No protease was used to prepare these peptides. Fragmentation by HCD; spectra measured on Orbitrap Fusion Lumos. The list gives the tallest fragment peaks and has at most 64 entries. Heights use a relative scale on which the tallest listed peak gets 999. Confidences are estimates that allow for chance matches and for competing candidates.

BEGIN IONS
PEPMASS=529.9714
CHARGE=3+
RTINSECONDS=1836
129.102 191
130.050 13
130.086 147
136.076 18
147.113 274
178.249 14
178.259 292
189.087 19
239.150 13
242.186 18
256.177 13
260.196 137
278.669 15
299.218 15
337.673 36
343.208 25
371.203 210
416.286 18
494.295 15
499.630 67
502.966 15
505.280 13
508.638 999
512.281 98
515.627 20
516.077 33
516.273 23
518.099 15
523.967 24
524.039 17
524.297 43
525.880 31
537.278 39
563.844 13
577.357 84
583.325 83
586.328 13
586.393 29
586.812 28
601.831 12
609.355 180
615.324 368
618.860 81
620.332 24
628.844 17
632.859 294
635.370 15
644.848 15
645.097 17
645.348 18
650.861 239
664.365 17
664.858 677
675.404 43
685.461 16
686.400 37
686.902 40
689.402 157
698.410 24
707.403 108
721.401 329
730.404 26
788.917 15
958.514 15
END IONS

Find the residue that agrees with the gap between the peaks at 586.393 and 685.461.
The step is 99.068; valine (V) has residue mass 99.068 and matches it.

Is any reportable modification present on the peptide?
Yes, this peptide has oxidation on M4.

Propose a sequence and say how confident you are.
VRDM(ox)RQTVAVGVIK (very high)

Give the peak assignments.
m/z 129.102: y1-18
m/z 130.086: y1-17
m/z 147.113: y1
m/z 239.150: b2-17
m/z 242.186: y2-18
m/z 256.177: b2
m/z 260.196: y2
m/z 337.673: b5^2
m/z 343.208: a3
m/z 371.203: b3
m/z 416.286: y4
m/z 508.638: prec-64^3
m/z 523.967: prec-18^3
m/z 524.297: prec-17^3
m/z 537.278: b9^2
m/z 577.357: y11-64^2
m/z 586.393: y6
m/z 586.812: b10^2
m/z 609.355: y11^2
m/z 615.324: b11^2
m/z 664.858: b12^2
m/z 685.461: y7
m/z 721.401: b13^2

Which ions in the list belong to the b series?
b2, b3, b5, b9, b10, b11, b12 and b13.